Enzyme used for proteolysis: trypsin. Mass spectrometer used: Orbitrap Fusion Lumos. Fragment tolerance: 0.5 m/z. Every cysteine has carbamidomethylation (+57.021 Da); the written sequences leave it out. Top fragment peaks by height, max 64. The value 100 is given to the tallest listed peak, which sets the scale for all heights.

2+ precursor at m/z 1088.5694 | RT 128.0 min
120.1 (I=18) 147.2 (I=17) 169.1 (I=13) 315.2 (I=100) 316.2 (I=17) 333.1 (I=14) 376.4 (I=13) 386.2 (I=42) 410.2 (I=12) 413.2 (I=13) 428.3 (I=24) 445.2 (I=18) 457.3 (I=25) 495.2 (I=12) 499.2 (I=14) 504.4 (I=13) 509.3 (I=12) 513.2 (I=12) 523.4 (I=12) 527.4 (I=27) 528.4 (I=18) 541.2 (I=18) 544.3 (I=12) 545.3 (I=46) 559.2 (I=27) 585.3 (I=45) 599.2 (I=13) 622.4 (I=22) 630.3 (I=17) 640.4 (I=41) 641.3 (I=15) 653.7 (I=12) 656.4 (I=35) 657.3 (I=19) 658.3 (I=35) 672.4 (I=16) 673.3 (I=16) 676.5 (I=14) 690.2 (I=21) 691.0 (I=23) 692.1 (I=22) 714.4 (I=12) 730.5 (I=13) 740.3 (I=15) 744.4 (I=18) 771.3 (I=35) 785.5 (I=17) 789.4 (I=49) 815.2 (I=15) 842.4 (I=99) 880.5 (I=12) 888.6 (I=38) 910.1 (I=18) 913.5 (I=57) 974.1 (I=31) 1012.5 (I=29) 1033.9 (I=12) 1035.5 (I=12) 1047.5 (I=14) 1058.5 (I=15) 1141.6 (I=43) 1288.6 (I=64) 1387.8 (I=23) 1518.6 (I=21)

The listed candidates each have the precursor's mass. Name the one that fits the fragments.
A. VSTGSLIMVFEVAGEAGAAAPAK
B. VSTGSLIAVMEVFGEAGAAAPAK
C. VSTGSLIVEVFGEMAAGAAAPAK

Which one? A, VSTGSLIMVFEVAGEAGAAAPAK. The number of matched b and y ions is 20 for A, 13 for B and 10 for C.

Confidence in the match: 99%
Assigned peaks:
Imm-F	120.1
y1	147.2
b2-H2O	169.1
y3	315.2
y4	386.2
y5	457.3
b6-H2O	527.4
b6	545.3
y7	585.3
a7	630.3
b7-H2O	640.4
b7-H2O M+1	641.3
y8	656.4
y8 M+1	657.3
b7	658.3
b8-H2O	771.3
y9	785.5
b8	789.4
y10	842.4
b9	888.6
y11	913.5
y12	1012.5
b10	1035.5
y13	1141.6
y14	1288.6
y15	1387.8
y16	1518.6